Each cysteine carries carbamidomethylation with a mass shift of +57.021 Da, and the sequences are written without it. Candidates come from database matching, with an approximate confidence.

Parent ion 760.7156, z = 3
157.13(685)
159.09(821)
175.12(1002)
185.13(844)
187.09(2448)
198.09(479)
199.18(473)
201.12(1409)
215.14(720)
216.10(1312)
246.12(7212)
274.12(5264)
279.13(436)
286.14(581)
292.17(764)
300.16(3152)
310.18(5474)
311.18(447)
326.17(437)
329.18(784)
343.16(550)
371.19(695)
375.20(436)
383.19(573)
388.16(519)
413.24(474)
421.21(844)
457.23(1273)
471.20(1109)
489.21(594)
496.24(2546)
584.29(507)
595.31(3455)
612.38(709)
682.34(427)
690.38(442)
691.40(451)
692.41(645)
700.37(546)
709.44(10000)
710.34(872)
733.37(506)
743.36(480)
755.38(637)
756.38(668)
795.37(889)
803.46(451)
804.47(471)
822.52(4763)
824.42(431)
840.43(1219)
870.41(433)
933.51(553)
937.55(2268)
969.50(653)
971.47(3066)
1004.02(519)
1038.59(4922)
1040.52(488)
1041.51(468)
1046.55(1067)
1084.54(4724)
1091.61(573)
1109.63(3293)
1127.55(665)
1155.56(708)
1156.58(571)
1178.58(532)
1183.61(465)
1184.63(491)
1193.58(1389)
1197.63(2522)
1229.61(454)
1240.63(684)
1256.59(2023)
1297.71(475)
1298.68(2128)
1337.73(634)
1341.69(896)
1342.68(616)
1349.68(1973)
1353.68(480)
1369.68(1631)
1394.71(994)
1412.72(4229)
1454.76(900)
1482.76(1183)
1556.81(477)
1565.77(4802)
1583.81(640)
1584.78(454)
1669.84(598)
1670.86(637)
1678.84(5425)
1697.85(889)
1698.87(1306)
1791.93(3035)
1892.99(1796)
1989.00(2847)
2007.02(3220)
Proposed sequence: SWNTLITDRPWSLDVGEYK, very high, 99%
Share of listed intensity explained: 39% | Bond coverage: 12 of 18 | Measured neutral mass: 2279.125 Da
Labelled peaks:
immonium W 159.09
a2 246.12
b2 274.12
internal VGE 286.14
y2-H2O 292.17
y2 310.18
internal NTL 329.18
b3 388.16
y3-H2O 421.21
b4-H2O 471.20
b4 489.21
y4 496.24
b5-H2O 584.29
y5 595.31
y6 710.34
y17²⁺ 1004.02
b10 1184.63
y10 1193.58
y11 1349.68
b11-NH3 1353.68
y13 1565.77
y14 1678.84
y15 1791.93
y16 1892.99
y17-H2O 1989.00
y17 2007.02
Likely also present: ALDLATDLPPLGGIR, 2+, precursor 761.44. Ions: y1 175.12, b2 185.13, b3 300.16, b4 413.24, y6 612.38, y7 709.44, y8 822.52, y9 937.55, y10 1038.59, y11 1109.63

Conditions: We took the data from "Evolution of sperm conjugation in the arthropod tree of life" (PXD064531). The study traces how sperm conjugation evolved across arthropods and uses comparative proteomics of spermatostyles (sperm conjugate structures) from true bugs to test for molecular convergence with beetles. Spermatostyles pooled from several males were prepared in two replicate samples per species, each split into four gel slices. Sample conditions: organism: Cuerna striata; material: spermatostyles (pooled from several males); extract: SDS-PAGE gel slice, in-gel tryptic digest; fraction: gel slice 2. Enzymatic digestion was performed using trypsin. The peptides were measured on Orbitrap Fusion Lumos.